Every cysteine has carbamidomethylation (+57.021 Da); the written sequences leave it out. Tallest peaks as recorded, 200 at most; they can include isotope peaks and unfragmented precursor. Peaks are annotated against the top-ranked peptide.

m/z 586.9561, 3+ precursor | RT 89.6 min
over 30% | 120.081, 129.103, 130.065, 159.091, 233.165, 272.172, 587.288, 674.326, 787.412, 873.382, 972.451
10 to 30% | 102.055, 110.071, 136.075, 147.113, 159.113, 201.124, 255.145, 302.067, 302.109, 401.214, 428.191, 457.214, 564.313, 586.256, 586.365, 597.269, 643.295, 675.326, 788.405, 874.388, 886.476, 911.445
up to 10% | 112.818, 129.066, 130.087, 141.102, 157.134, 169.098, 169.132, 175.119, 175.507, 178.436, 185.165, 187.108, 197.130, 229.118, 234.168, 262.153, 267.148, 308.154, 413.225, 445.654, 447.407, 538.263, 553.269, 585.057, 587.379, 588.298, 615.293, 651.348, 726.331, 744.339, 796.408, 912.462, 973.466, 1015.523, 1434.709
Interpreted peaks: 674.326 (y5+), 873.382 (b7+), 272.172 (y2+), 787.412 (y6+), 972.451 (b8+), 159.091 (immonium W), 675.326 (y5+ iso1), 643.295 (b5+), 428.191 (b7-H2O++), 874.388 (b7+ iso1), 886.476 (y7+), 457.214 (b4+), 102.055 (immonium E), 201.124 (LS internal), 401.214 (y3+), 255.145 (y2-NH3+), 1015.523 (y8+), 744.339 (b6+), 175.119 (y1+), 726.331 (b6-H2O+), 229.118 (EV internal)
Putative peptide: RGDQWTEVLSWEPR
Probability correct: 99%
Modifications: none | Intensity explained: 46% | Bonds covered: 9 of 13 | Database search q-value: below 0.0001 | Measured neutral mass: 1757.846 Da | Order not shown by the fragments: R1-Q4, S10-W11

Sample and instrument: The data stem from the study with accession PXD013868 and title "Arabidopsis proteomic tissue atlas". The material is from Arabidopsis thaliana. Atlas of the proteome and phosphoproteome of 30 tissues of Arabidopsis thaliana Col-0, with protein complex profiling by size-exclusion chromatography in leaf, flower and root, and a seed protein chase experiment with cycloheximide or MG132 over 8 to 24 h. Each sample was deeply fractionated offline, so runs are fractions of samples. Conditions of this sample: strain: Columbia-0; genotype: wild type. Protein digestion was performed with trypsin. How were the spectra acquired? On Q Exactive HF, using HCD.